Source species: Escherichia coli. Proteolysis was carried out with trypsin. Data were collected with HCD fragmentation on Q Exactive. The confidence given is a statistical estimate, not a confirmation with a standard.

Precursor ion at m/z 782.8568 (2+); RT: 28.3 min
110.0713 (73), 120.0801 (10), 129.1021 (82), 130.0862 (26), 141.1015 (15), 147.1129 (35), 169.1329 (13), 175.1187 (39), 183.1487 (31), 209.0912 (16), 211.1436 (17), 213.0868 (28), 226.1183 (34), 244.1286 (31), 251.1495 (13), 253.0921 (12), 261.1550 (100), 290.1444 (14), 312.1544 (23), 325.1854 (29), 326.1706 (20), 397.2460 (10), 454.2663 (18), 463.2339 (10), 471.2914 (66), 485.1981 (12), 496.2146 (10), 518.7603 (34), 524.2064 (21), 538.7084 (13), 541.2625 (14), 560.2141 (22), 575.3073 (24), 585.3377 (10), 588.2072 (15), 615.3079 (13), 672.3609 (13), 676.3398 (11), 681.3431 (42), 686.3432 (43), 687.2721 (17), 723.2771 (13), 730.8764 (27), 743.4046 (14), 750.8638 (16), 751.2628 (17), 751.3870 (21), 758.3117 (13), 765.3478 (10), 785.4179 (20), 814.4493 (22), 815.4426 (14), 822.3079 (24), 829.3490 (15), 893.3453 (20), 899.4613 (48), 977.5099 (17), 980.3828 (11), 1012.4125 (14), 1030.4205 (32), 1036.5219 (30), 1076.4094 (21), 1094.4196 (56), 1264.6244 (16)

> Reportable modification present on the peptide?
The answer is yes: oxidation on M3.

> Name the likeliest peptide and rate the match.
STM(+15.99)DHYAASNPLNK
Assignment confidence: 99%

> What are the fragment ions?
261.1550 y2, 129.1021 y1-H2O, 110.0713 H immonium, 471.2914 y4, 1094.4196 b10, 147.1129 y1, 1030.4205 b10-CH4SO, 244.1286 y2-NH3, 325.1854 int. NPL, 130.0862 y1-NH3, 822.3079 b7, 814.4493 y8, 560.2141 a5, 524.2064 b5-CH4SO, 1076.4094 b10-H2O, 893.3453 b8, 454.2663 y4-NH3, 977.5099 y9, 751.2628 b6, 687.2721 b6-CH4SO, 588.2072 b5, 829.3490 b8-CH4SO, 743.4046 y7, 538.7084 b10-H2O++, 672.3609 y6, 723.2771 a6, 615.3079 y11++, 758.3117 b7-CH4SO, 980.3828 b9, 585.3377 y5

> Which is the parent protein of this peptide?
Cytochrome bd-I ubiquinol oxidase subunit 2 (cydB, P0ABK4), residues 233 to 246.

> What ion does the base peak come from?
Peak m/z 261.1550 -> y2: the last 2 residues (NK), charge 1+.

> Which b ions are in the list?
b5, b6, b7, b8, b9 and b10.

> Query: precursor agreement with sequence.
Using the theoretical m/z of 782.8567, one obtains an error of +0.2 ppm.